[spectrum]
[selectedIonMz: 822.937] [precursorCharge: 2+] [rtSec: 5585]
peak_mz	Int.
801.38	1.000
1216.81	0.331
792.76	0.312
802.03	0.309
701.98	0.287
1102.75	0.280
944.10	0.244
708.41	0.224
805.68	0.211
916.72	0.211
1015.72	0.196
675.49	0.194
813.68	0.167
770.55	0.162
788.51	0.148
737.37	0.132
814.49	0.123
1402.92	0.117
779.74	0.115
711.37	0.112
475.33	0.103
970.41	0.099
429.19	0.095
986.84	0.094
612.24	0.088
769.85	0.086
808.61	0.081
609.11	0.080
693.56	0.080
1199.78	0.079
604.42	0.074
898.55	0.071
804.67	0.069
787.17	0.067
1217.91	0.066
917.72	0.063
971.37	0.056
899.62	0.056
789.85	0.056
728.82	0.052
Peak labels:
429.19,b4
475.33,y4
604.42,y5
609.11,y11++
612.24,b6-H2O
675.49,y6
701.98,y12++
711.37,b7-H2O
737.37,y13++
770.55,y7-H2O
788.51,y7
898.55,y8-H2O
916.72,y8
917.72,y8 isotope
970.41,b9
971.37,b9 isotope
1015.72,y9
1102.75,y10
1199.78,y11-NH3
1216.81,y11
1217.91,y11 isotope
1402.92,y12
Best match: [+43.0058]-GAAWNSVQIAESLKK
P(correct): 85%
Modified residues: carbamylation on the N-terminus
Calculated monoisotopic mass: 1643.8631 Da
Bond coverage: 10 of 14
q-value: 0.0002
Protein match: Aspartate-semialdehyde dehydrogenase (asd, Q04797)
Residues: 328-342
Protein's organism: Bacillus subtilis
Neutral mass: 1643.859 Da
Stretches of unproven order: G1-A2, S12-K15

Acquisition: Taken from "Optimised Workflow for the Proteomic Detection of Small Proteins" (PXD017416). The specimen is from Bacillus subtilis subsp. subtilis str. 168. Sample conditions: strain: 168 trp+; material: cells; extract: Lys-C digest; method: LTQ Orbitrap Elite, CID. MS2 fragmentation method: CID. The fragment scans are low resolution (about ±0.5 m/z).